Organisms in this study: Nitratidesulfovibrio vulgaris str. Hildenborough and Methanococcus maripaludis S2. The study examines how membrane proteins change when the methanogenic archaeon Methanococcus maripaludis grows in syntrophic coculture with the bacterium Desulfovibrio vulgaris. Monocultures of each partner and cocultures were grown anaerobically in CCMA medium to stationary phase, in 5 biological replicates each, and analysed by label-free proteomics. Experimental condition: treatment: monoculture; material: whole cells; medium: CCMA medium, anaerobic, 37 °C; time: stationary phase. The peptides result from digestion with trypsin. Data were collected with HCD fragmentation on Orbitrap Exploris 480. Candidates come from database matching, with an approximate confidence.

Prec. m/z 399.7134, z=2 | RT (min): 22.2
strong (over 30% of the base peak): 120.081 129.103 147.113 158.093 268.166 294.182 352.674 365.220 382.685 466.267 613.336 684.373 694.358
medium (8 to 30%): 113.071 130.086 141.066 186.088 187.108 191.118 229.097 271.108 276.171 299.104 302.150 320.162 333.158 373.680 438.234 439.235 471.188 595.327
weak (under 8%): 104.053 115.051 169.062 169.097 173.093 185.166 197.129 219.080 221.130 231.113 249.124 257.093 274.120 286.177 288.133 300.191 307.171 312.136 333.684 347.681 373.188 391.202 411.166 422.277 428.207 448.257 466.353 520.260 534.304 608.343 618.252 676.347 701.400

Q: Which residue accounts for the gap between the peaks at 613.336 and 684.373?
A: Peak-to-peak difference 71.037; matches alanine (A), residue mass 71.037.

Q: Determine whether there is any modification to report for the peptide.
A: Modifications to report: none.

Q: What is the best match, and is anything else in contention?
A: NAFTAFK
Assignment confidence: 0.99

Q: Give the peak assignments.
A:
mz,ion
613.336,y5
466.267,y4
158.093,a2
120.081,imm. F
294.182,y2
365.220,y3
684.373,y6
147.113,y1
129.103,y1-H2O
186.088,b2
302.150,int. AFT-H2O
130.086,y1-NH3
320.162,int. AFT
276.171,y2-H2O
595.327,y5-H2O
333.158,b3
391.202,prec-NH3++
231.113,int. FT-H2O
249.124,int. FT
173.093,int. TA
448.257,y4-H2O
221.130,int. FT-CO
307.171,y5++
333.684,y6-H2O++
169.062,b2-NH3

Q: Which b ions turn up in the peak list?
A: b2 and b3.

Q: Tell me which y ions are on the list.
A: y1, y2, y3, y4, y5 and y6.

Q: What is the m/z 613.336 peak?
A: m/z 613.336, ion y5, the last 5 residues (FTAFK), charge 1+.